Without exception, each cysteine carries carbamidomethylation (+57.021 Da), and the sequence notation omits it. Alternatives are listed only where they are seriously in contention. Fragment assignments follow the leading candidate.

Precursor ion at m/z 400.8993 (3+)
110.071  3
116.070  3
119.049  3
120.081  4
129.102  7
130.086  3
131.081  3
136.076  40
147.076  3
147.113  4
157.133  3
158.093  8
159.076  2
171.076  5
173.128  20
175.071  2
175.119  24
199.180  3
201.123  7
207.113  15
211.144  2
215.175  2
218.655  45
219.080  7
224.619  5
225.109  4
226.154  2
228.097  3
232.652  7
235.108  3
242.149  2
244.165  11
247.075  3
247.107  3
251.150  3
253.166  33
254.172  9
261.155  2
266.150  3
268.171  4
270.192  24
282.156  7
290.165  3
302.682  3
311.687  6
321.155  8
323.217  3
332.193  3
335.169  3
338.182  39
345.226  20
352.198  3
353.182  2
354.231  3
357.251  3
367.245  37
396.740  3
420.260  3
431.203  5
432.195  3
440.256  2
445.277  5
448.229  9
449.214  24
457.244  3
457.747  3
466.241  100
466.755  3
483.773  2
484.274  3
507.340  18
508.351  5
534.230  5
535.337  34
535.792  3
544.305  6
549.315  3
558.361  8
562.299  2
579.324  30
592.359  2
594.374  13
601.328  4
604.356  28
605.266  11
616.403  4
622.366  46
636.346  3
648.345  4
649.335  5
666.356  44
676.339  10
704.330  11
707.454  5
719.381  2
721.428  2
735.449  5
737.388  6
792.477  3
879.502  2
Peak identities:
m/z 131.081: internal AS-CO
m/z 136.076: immonium Y
m/z 158.093: y(1)-NH3
m/z 159.076: internal AS
m/z 173.128: internal SL-CO
m/z 175.119: y(1)
m/z 201.123: internal SL
m/z 225.109: y(3)-NH3^2+
m/z 232.652: b(4)^2+
m/z 242.149: internal LQ
m/z 253.166: b(2)-NH3
m/z 266.150: internal PPA
m/z 268.171: b(5)^2+
m/z 270.192: b(2)
m/z 290.165: y(4)^2+
m/z 302.682: b(6)-H2O^2+
m/z 311.687: b(6)^2+
m/z 321.155: y(2)-NH3
m/z 338.182: y(2)
m/z 353.182: internal PPAS
m/z 367.245: b(3)
m/z 448.229: y(3)-H2O
m/z 449.214: y(3)-NH3
m/z 457.244: y(8)-H2O^2+
m/z 457.747: y(8)-H2O^2+ isotope
m/z 466.241: y(3)
m/z 507.340: a(5)
m/z 535.337: b(5)
m/z 535.792: y(9)-NH3^2+
m/z 544.305: y(9)^2+
m/z 562.299: y(4)-NH3
m/z 579.324: y(4)
m/z 594.374: a(6)
m/z 604.356: b(6)-H2O
m/z 622.366: b(6)
m/z 648.345: y(5)-H2O
m/z 649.335: y(5)-NH3
m/z 666.356: y(5)
m/z 707.454: a(7)
m/z 719.381: y(6)-H2O
m/z 735.449: b(7)
m/z 737.388: y(6)
Candidate sequences:
1) LRPPASLQYR | 0.99
Molecular formula: C54H89N17O14; Calculated monoisotopic mass: 1199.6775 Da; Backbone bonds with an ion: 9 of 9; Protein: Ribonucleases P/MRP protein subunit POP1 (POP1, Q99575); Residues: 1007-1016; Neutral mass: 1199.676 Da; Order not fixed by the main ion series: none

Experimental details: The sample derives from Homo sapiens. The method of fragmentation was HCD.